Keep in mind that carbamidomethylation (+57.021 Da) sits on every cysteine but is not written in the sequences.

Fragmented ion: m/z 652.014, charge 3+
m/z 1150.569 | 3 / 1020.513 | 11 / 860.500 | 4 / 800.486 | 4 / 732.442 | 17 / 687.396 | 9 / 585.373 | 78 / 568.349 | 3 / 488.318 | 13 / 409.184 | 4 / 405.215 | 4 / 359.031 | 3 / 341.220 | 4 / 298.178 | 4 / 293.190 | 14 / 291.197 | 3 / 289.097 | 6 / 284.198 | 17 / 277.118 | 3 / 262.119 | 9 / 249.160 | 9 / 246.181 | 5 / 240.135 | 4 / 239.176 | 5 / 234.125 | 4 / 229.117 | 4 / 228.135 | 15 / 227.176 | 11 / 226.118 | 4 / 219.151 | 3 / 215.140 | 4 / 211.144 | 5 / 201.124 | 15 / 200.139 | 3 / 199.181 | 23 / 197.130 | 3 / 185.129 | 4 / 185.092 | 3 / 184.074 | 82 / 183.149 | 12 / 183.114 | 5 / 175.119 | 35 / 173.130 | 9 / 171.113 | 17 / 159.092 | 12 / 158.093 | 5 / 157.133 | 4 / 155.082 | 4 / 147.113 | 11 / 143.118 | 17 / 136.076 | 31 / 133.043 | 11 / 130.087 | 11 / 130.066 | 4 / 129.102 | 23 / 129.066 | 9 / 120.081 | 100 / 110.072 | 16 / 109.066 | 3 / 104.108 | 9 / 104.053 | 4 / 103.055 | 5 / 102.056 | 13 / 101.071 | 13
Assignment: GLLINFFECQFPSLLR
Probability correct: 99%
Mods: only the fixed ones
Molecular formula: C92H140N22O23S
Calculated mass: 1953.0182 Da
Matched intensity: 59%
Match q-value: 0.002
Protein match: DNA topoisomerase 2 (NCU06338, V5IMJ3)
Residues: 726-741
Organism: Neurospora crassa
Precursor neutral mass: 1953.020 Da
Identified fragments: y1 +R (175.12), y4 +SLL (488.32), y5 +P (585.37), y5++ (293.19), y6 +F (732.44), y7 +Q (860.50), b2 +GL (171.11), b3 +L (284.20), y1-NH3 (158.09), y5-NH3 (568.35), a2 (143.12), int(SL-CO) (173.13), int(SL-H2O) (183.11), int(PS) (185.09), int(LL-CO) (199.18), int(IN-CO) (200.14), int(SL) (201.12), int(LL) (227.18), int(IN) (228.14), int(NF-CO) (234.13), int(NF) (262.12), int(FE) (277.12), int(CQ) (289.10), int(PSL) (298.18), int(LIN) (341.22), imm Q (101.07), imm E (102.06), imm F (120.08), imm C(cam) (133.04)

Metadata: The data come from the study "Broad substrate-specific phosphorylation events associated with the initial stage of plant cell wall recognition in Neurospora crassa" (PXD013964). Organism: Neurospora crassa. The proteins had been digested by trypsin. Data were collected on Q Exactive.